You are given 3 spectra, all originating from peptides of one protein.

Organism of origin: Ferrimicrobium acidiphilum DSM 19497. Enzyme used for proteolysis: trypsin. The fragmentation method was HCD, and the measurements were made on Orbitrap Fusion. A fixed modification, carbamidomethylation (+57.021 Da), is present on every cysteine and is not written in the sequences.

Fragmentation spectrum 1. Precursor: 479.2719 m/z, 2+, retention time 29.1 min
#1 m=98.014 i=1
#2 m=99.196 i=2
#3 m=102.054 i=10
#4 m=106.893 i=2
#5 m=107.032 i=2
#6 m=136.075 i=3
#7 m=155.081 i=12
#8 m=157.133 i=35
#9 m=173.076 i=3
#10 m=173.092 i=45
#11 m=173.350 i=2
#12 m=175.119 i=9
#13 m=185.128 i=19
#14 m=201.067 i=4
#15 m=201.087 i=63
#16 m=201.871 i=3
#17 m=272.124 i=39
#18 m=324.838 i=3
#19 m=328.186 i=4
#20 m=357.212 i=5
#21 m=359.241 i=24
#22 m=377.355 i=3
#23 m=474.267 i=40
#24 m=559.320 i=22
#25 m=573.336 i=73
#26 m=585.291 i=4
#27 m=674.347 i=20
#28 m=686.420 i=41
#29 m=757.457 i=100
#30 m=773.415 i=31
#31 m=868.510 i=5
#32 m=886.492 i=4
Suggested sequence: AEALVDLAR
Match confidence: almost certain, 99%
Peaks accounted for:
- 102.054: imm E
- 157.133: int(AL-CO)
- 173.092: a2
- 175.119: y1
- 185.128: int(AL)
- 201.087: b2
- 272.124: b3
- 328.186: int(LVD)
- 359.241: y3
- 474.267: y4
- 573.336: y5
- 686.420: y6
- 757.457: y7
- 886.492: y8

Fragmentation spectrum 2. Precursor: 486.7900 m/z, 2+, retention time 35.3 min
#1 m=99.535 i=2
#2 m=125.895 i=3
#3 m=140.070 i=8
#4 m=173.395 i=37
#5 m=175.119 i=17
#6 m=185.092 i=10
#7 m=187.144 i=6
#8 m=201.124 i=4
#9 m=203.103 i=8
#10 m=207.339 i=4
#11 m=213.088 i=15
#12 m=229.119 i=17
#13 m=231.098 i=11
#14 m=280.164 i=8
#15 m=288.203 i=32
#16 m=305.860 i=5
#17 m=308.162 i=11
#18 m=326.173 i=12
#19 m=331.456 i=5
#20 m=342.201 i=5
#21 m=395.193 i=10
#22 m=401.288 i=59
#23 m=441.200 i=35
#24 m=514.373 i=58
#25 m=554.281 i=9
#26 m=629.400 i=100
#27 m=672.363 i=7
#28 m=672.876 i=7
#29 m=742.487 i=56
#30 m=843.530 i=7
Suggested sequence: ETLDLLLR
Match confidence: almost certain, 99%
Peaks accounted for:
- 175.119: y1
- 201.124: int(LD-CO)
- 203.103: a2
- 213.088: b2-H2O
- 229.119: int(LD)
- 231.098: b2
- 288.203: y2
- 326.173: b3-H2O
- 342.201: int(LDL)
- 401.288: y3
- 441.200: b4-H2O
- 514.373: y4
- 554.281: b5-H2O
- 629.400: y5
- 742.487: y6
- 843.530: y7

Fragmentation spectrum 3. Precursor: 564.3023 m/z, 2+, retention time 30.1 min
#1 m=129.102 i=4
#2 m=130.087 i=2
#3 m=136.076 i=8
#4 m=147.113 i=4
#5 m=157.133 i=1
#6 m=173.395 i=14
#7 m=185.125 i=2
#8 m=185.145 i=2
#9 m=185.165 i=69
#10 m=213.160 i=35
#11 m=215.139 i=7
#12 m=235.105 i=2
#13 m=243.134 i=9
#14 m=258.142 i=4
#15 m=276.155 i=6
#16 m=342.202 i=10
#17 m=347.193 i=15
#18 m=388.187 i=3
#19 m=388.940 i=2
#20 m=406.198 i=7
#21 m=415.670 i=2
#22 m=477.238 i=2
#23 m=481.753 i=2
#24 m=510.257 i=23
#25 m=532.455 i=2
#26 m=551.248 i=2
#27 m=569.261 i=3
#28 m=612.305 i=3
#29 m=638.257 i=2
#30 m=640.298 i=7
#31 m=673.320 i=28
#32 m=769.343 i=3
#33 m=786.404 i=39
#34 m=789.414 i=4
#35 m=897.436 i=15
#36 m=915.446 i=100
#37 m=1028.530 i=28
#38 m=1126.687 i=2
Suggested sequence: VLELYYAEK
Match confidence: almost certain, 99%
Peaks accounted for:
- 129.102: y1-H2O
- 130.087: y1-NH3
- 136.076: imm Y
- 147.113: y1
- 185.165: a2
- 213.160: b2
- 215.139: int(LE-CO)
- 243.134: int(LE)
- 258.142: y2-H2O
- 276.155: y2
- 342.202: b3
- 347.193: y3
- 388.187: int(ELY-H2O)
- 406.198: int(ELY)
- 510.257: y4
- 569.261: int(ELYY)
- 673.320: y5
- 786.404: y6
- 897.436: y7-H2O
- 915.446: y7
- 1028.530: y8

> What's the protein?
UvrABC system protein C (uvrC, A0A0D8FUS6).

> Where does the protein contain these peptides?
ETLDLLLR (138-145), VLELYYAEK (300-308), AEALVDLAR (380-388).

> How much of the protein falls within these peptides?
The coverage comes to 26 of 626 residues, or 4%.